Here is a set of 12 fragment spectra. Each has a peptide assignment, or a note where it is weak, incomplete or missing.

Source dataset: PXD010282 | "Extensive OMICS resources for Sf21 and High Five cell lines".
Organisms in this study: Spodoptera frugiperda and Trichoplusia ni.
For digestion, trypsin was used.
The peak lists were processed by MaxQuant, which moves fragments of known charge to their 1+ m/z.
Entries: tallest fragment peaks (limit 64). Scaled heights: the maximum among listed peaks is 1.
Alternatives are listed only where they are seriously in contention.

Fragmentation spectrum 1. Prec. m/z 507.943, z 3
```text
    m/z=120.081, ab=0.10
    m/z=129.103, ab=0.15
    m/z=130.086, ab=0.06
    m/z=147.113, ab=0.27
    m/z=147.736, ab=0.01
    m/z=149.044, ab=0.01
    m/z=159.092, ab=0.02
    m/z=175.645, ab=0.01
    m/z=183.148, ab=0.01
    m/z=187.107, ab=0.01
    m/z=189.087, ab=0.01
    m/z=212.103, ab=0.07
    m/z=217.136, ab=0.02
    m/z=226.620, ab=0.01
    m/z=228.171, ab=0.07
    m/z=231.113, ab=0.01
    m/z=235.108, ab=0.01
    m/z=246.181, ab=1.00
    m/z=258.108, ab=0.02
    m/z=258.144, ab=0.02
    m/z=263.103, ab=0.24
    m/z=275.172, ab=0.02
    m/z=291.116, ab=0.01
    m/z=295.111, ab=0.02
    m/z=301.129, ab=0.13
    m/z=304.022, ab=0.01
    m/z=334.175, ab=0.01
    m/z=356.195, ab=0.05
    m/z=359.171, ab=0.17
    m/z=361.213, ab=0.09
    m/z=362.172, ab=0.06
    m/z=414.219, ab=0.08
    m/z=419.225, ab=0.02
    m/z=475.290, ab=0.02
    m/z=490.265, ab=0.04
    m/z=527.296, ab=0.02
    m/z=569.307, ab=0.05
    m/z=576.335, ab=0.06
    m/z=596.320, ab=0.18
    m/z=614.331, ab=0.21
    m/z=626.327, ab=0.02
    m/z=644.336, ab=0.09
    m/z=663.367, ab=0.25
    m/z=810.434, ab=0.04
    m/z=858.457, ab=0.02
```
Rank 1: YHLISPFSTSLQK as its M+1 isotope [almost certain]
Calculated monoisotopic mass: 1519.8035 Da
Backbone bonds with an ion: 10 of 12
Fragment matches: F immonium 120.081; y1-H2O+ 129.103; y1-NH3+ 130.086; y1+ 147.113; internal-ST 189.087; internal-FS 235.108; y2-NH3+ 258.144; y2+ 275.172; b2+ 301.129; b6++ 356.195; b3+ 414.219; y4+ 475.290; b4+ 527.296; y5+ 576.335; b5-H2O+ 596.320; b5+ 614.331; y6+ 663.367; y7+ 810.434; b7+ 858.457

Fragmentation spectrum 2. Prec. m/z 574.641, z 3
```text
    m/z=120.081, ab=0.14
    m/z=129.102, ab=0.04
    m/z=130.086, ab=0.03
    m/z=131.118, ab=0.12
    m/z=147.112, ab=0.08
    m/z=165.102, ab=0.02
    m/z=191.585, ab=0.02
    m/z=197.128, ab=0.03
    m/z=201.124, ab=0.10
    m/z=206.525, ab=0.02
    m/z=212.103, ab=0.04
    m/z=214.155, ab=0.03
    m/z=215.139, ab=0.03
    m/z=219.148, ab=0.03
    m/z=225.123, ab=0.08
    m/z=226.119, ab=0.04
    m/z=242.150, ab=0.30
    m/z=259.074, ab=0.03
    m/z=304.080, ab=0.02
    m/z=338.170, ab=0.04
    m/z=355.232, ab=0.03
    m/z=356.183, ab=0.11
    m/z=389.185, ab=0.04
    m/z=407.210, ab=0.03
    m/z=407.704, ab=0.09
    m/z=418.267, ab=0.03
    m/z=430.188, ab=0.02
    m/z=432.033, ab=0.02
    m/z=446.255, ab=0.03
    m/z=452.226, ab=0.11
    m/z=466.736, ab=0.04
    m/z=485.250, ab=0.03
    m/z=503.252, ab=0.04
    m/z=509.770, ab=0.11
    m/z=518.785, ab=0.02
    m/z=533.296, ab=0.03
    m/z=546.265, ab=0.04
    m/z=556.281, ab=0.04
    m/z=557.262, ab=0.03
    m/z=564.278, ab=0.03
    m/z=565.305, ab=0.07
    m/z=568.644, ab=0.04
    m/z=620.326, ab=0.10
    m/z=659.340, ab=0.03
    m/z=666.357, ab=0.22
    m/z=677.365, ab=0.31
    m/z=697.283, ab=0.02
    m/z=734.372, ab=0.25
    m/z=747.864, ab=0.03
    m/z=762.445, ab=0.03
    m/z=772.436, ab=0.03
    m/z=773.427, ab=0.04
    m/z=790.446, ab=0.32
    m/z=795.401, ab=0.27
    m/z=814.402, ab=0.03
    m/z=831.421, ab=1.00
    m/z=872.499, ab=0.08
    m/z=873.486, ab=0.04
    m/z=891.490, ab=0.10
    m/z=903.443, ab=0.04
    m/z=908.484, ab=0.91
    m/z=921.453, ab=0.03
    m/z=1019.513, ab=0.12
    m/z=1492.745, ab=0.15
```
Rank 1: KSNFSLLTPNSN(+0.98)GTIK [almost certain]
Calculated monoisotopic mass: 1720.8996 Da
Backbone bonds with an ion: 9 of 15
Fragment matches: F immonium 120.081; y1-H2O+ 129.102; y1-NH3+ 130.086; y1+ 147.112; internal-LT-H2O 197.128; y4-NH3++ 201.124; internal-PN 212.103; internal-LT 215.139; y8-H2O++ 407.210; y8-NH3++ 407.704; y4+ 418.267; b8++ 446.255; y9++ 466.736; y5+ 533.296; b5-H2O+ 546.265; b5+ 564.278; parent-H2O+++ 568.644; y6+ 620.326; b6-H2O+ 659.340; b6+ 677.365; y7+ 734.372; b7-H2O+ 772.436; b7-NH3+ 773.427; b7+ 790.446; y8-NH3+ 814.402; y8+ 831.421; b8-H2O+ 873.486; b8+ 891.490

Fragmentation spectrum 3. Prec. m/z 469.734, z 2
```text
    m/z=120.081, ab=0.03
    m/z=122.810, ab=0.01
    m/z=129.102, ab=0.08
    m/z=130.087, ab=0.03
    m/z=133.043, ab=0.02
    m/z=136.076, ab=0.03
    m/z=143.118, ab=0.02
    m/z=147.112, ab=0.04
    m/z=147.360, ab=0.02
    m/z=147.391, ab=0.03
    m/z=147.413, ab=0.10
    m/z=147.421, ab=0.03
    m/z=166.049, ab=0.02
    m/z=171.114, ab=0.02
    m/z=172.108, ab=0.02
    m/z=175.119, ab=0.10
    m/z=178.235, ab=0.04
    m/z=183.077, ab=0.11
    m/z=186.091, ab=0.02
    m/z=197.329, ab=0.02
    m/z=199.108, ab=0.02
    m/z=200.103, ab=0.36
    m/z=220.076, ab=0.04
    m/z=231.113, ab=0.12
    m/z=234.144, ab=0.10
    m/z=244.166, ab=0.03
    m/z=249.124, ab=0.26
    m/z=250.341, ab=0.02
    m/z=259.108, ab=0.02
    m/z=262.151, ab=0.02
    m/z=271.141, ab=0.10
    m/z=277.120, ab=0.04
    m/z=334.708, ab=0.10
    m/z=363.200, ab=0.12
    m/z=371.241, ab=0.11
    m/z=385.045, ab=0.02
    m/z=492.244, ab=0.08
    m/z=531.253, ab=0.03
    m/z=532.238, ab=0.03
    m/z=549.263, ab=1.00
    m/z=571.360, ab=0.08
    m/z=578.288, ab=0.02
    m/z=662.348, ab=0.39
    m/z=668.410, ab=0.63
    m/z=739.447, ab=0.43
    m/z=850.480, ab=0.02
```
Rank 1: EFIGETSR [almost certain]
Calculated monoisotopic mass: 937.4505 Da
Backbone bonds with an ion: 6 of 7
Termini: one end was not made by the enzyme
Fragment matches: F immonium 120.081; internal-IG-CO 143.118; internal-IG 171.114; y1+ 175.119; a2+ 249.124; b2-H2O+ 259.108; y2+ 262.151; b2+ 277.120; y3+ 363.200; y4+ 492.244; y5-H2O+ 531.253; y5-NH3+ 532.238; y5+ 549.263; y6+ 662.348

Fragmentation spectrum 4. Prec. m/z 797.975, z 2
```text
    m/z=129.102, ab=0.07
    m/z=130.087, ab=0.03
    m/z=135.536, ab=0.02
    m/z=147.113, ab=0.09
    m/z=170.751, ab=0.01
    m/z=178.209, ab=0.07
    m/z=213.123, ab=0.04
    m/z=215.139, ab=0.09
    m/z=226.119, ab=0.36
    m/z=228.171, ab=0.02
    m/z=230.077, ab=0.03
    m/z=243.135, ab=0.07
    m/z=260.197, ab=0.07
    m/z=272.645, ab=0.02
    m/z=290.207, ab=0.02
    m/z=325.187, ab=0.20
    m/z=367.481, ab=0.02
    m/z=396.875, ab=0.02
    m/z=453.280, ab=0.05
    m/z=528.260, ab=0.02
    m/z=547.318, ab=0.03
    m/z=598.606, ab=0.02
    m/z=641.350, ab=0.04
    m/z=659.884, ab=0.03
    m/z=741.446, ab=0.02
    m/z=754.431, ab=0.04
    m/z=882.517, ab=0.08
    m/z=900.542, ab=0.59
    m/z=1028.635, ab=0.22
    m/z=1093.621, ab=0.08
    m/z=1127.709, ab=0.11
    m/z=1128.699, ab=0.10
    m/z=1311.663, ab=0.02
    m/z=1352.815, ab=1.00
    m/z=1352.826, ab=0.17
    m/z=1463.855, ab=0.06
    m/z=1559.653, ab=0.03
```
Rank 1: LEPQVKPVTTELLK [almost certain]
Calculated monoisotopic mass: 1593.9342 Da
Backbone bonds with an ion: 7 of 13
Termini: one end was not made by the enzyme
Fragment matches: y1-H2O+ 129.102; y1-NH3+ 130.087; y1+ 147.113; a2+ 215.139; internal-PQ 226.119; internal-VK 228.171; b2+ 243.135; y2+ 260.197; internal-PQV 325.187; internal-PQVK 453.280; b10++ 547.318; internal-PVTTEL 641.350; y8+ 900.542; y9+ 1028.635; b10+ 1093.621; y10+ 1127.709; y12+ 1352.815; y13-H2O+ 1463.855

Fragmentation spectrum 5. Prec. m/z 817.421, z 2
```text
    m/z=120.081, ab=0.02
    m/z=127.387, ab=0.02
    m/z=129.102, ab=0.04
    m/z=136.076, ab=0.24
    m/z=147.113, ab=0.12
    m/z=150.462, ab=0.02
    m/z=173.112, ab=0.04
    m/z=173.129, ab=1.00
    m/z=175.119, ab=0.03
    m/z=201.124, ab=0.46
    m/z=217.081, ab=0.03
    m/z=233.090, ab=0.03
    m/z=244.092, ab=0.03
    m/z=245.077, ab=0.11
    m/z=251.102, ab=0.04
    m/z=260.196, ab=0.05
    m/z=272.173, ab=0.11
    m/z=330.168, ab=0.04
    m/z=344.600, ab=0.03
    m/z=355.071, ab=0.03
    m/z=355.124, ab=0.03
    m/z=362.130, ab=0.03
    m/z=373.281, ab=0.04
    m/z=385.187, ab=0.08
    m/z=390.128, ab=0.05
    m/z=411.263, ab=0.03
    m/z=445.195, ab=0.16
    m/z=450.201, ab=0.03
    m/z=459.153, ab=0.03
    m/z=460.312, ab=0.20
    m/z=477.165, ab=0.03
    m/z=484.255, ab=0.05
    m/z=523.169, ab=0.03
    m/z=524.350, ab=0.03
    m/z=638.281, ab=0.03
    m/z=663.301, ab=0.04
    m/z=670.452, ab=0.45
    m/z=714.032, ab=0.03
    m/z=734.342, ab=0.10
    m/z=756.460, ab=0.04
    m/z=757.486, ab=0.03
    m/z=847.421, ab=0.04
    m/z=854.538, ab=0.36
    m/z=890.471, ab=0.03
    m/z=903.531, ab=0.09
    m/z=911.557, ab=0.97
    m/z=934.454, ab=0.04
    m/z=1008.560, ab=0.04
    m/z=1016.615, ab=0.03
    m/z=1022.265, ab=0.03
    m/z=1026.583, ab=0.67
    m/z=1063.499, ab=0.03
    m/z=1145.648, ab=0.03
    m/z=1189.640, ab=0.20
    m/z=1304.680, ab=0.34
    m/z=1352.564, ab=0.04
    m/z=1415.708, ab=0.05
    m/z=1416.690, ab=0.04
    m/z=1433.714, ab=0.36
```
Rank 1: SIEDYDGPSPLSLLK [almost certain]
Calculated monoisotopic mass: 1632.8247 Da
Backbone bonds with an ion: 12 of 14
Fragment matches: y1-H2O+ 129.102; Y immonium 136.076; y1+ 147.113; a2+ 173.129; b2+ 201.124; internal-ED-CO 217.081; internal-ED 245.077; y2+ 260.196; b3+ 330.168; y3+ 373.281; internal-PLSL 411.263; b4+ 445.195; y4+ 460.312; internal-EDYD 523.169; y6+ 670.452; y7+ 757.486; y8+ 854.538; y9+ 911.557; y10-H2O+ 1008.560; y10+ 1026.583; y11+ 1189.640; y12+ 1304.680; y13-H2O+ 1415.708; y13-NH3+ 1416.690; y13+ 1433.714

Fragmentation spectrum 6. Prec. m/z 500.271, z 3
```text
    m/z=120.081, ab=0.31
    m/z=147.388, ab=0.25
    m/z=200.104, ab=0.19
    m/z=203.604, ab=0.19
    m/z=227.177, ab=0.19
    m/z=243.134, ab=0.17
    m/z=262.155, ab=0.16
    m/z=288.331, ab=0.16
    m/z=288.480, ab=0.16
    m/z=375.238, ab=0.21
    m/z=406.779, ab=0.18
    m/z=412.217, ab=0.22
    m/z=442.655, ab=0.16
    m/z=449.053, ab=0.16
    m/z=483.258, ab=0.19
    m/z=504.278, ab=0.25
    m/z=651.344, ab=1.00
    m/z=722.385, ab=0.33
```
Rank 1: IIIGDYTAFESIR as its M+1 isotope [almost certain]
Calculated monoisotopic mass: 1496.7875 Da
Backbone bonds with an ion: 6 of 12
Fragment matches: F immonium 120.081; b2+ 227.177; y3+ 375.238; y7++ 412.217; y4+ 504.278; y5+ 651.344; y6+ 722.385

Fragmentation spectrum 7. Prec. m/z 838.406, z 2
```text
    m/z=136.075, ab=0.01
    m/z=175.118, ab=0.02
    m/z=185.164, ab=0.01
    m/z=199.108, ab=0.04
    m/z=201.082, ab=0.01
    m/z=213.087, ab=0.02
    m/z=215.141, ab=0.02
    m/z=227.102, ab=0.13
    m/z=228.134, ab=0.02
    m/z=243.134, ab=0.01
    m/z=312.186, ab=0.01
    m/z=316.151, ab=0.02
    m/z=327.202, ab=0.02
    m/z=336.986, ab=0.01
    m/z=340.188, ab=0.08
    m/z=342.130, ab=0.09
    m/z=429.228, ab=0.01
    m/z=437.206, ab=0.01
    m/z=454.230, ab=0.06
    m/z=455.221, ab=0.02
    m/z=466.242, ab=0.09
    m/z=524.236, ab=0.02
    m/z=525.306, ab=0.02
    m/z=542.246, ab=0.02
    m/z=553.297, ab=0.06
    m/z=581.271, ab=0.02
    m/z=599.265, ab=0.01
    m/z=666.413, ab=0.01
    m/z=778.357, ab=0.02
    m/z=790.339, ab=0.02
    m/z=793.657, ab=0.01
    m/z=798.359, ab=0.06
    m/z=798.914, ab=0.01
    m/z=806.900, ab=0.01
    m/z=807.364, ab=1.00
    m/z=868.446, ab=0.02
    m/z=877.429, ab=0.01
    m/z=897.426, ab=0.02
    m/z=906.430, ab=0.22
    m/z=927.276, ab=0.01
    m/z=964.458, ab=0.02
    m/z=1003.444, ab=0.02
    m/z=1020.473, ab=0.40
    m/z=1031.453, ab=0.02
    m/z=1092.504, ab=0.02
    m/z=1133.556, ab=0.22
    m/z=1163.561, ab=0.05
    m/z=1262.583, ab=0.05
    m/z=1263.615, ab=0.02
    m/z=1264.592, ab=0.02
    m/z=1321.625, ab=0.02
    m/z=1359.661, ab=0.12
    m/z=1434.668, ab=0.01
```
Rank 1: LSDPELNVPEDQYR as its M+1 isotope [almost certain]
Calculated monoisotopic mass: 1673.7897 Da
Backbone bonds with an ion: 9 of 13
Fragment matches: Y immonium 136.075; y1+ 175.118; internal-PE-CO 199.108; internal-DP 213.087; internal-EL-CO 215.141; internal-PE 227.102; internal-LN 228.134; internal-EL 243.134; b3+ 316.151; internal-LNV 327.202; internal-PEL 340.188; internal-DPE 342.130; internal-PELN 454.230; y3+ 466.242; b5-H2O+ 524.236; b5+ 542.246; internal-PELNV 553.297; y4+ 581.271; y6-NH3+ 790.339; y6+ 807.364; b8+ 868.446; y7+ 906.430; y8-NH3+ 1003.444; y8+ 1020.473; y9+ 1133.556; y10+ 1262.583; y11+ 1359.661

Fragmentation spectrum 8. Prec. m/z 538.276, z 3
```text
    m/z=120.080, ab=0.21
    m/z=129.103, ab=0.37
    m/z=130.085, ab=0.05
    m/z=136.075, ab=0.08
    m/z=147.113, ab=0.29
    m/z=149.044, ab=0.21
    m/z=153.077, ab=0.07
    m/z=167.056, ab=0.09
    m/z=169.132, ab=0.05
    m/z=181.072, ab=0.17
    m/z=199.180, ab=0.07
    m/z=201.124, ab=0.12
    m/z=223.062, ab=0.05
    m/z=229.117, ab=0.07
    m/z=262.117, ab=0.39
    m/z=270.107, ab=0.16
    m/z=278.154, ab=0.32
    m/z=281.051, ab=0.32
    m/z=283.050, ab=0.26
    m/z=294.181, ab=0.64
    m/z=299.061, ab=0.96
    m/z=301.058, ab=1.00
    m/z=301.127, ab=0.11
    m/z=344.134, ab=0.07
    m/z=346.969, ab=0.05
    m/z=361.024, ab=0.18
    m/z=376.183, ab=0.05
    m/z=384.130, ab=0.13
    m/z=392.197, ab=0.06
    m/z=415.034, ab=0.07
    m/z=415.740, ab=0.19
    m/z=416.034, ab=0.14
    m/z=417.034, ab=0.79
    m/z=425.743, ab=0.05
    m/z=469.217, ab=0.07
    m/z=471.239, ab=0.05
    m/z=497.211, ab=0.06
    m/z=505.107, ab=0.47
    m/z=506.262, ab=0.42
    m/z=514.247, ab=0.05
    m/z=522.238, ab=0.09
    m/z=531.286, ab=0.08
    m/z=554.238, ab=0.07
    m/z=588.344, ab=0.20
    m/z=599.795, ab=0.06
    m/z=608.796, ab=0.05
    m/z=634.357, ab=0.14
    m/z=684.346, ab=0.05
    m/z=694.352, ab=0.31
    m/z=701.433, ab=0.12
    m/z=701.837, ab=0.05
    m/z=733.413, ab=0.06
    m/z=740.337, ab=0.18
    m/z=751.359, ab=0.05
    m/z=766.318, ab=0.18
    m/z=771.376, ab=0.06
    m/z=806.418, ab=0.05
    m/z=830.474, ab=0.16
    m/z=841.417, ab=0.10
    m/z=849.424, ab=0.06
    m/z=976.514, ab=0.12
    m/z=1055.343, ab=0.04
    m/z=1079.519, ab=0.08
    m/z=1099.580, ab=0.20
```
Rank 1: (+43.01)-HYGIGPDPVKPDFK [highly likely]
Calculated monoisotopic mass: 1611.8045 Da
Backbone bonds with an ion: 9 of 13
Fragment matches: F immonium 120.080; y1-H2O+ 129.103; y1-NH3+ 130.085; Y immonium 136.075; y1+ 147.113; a1+ 153.077; b1+ 181.072; internal-GPD 270.107; y2+ 294.181; b2+ 344.134; y7++ 415.740; y4+ 506.262; b4+ 514.247; y5+ 634.357; y6+ 733.413; y7+ 830.474; y10+ 1099.580

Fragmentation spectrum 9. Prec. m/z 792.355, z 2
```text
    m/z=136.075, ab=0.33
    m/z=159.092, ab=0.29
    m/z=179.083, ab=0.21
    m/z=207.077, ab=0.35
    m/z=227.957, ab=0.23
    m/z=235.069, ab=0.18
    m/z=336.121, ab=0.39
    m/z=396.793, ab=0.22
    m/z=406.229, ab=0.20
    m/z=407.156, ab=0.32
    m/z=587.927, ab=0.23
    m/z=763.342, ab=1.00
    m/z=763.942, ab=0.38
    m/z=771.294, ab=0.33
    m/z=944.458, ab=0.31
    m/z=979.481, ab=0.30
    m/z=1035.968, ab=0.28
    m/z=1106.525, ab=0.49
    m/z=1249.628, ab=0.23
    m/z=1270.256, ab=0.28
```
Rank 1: (+43.01)-YEAAETLEDC(+57.02)ALR [about even]
Fragment matches: Y immonium 136.075; a1+ 179.083; b1+ 207.077; b2+ 336.121; b3+ 407.156; y6+ 763.342; y9+ 1106.525

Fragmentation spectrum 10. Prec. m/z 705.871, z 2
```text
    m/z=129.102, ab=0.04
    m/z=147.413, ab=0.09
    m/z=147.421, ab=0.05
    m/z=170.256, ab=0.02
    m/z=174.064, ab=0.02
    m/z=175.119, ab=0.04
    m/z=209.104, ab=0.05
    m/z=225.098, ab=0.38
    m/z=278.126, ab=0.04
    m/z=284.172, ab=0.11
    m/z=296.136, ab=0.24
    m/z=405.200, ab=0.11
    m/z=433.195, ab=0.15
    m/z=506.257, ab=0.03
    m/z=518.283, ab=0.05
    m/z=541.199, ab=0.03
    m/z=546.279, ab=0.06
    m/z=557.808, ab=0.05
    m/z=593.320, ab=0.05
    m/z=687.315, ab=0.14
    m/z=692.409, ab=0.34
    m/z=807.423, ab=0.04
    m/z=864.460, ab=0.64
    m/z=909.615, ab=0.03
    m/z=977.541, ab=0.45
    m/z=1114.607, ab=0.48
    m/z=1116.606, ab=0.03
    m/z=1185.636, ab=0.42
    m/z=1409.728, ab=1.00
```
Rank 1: SHAHLGDGTFLVR as its M+1 isotope [almost certain]
Calculated monoisotopic mass: 1408.7211 Da
Backbone bonds with an ion: 6 of 12
Fragment matches: y1+ 175.119; internal-HA 209.104; b2+ 225.098; b3-H2O+ 278.126; b3+ 296.136; a4+ 405.200; b4+ 433.195; a5+ 518.283; b5+ 546.279; y10++ 557.808; y11++ 593.320; y6+ 692.409; y8+ 864.460; y9+ 977.541; y10+ 1114.607; y11+ 1185.636; parent+ 1409.728

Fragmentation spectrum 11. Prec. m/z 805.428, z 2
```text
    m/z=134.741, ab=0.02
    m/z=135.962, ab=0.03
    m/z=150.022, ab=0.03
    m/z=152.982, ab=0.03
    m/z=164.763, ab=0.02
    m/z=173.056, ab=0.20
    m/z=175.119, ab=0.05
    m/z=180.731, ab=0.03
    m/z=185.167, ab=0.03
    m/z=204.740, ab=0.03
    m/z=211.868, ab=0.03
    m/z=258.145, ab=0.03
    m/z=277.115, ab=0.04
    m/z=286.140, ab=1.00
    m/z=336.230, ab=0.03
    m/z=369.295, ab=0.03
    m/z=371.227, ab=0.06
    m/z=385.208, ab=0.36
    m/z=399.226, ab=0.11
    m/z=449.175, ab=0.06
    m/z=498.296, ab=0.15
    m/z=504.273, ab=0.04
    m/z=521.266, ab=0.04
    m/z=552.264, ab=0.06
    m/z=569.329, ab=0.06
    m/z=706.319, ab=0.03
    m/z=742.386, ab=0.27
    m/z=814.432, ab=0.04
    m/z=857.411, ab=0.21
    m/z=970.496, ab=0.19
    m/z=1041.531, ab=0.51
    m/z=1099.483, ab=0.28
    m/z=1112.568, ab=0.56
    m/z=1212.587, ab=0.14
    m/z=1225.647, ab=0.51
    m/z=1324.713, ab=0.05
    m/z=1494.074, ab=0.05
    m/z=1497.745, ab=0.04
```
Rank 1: (+43.01)-ELVLAALDHTVTER [highly likely]
Calculated monoisotopic mass: 1608.8471 Da
Backbone bonds with an ion: 10 of 13
Fragment matches: b1+ 173.056; y1+ 175.119; a2+ 258.145; b2+ 286.140; b3+ 385.208; b4+ 498.296; y4+ 504.273; y9++ 521.266; b5+ 569.329; y6+ 742.386; y7+ 857.411; y8+ 970.496; y9+ 1041.531; y10+ 1112.568; y11+ 1225.647; y12+ 1324.713

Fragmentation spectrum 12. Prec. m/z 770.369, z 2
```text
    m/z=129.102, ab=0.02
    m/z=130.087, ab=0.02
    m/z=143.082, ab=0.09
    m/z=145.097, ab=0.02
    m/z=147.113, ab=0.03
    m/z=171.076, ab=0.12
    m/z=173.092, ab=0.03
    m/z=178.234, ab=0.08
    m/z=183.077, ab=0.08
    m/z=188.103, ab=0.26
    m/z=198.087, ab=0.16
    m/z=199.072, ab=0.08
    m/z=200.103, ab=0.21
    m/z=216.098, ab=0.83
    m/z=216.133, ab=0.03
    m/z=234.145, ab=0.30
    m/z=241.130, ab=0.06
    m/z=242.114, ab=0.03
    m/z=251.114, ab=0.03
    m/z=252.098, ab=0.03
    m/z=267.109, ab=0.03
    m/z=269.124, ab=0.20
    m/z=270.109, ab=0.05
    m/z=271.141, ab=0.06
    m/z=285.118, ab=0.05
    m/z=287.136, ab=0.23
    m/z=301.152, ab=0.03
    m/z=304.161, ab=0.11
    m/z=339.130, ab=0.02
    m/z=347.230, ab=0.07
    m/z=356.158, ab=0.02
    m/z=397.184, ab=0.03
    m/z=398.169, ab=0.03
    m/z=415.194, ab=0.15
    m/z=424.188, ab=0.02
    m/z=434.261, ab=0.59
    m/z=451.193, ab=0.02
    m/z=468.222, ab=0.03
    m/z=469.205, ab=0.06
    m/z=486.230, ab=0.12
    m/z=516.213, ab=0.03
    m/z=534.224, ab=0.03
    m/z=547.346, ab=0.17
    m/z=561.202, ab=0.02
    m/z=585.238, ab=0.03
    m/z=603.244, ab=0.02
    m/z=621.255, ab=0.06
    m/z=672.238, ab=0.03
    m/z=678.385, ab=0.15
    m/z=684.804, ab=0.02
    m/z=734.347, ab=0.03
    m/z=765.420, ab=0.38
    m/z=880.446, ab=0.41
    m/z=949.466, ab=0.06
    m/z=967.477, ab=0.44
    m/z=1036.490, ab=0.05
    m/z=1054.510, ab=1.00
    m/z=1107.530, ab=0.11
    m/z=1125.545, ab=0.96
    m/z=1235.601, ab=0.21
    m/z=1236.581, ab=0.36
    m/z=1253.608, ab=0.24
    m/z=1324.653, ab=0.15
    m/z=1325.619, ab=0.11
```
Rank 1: NTAQASSN(+0.98)SMISISK [almost certain]
Calculated monoisotopic mass: 1538.7246 Da
Backbone bonds with an ion: 13 of 14
Fragment matches: y1-H2O+ 129.102; y1-NH3+ 130.087; internal-TA-CO 145.097; y1+ 147.113; internal-TA 173.092; a2+ 188.103; b2-H2O+ 198.087; b2-NH3+ 199.072; internal-AQ 200.103; b2+ 216.098; y2-H2O+ 216.133; y2+ 234.145; b3-H2O+ 269.124; b3-NH3+ 270.109; internal-AQA 271.141; b3+ 287.136; internal-TAQ 301.152; y3+ 347.230; b4-H2O+ 397.184; b4-NH3+ 398.169; b4+ 415.194; y4+ 434.261; b5-H2O+ 468.222; b5-NH3+ 469.205; b5+ 486.230; y5+ 547.346; y6+ 678.385; y7+ 765.420; y8+ 880.446; y9-H2O+ 949.466; y9+ 967.477; y10-H2O+ 1036.490; y10+ 1054.510; y11-H2O+ 1107.530; y11+ 1125.545; y12-H2O+ 1235.601; y12-NH3+ 1236.581; y12+ 1253.608; y13+ 1324.653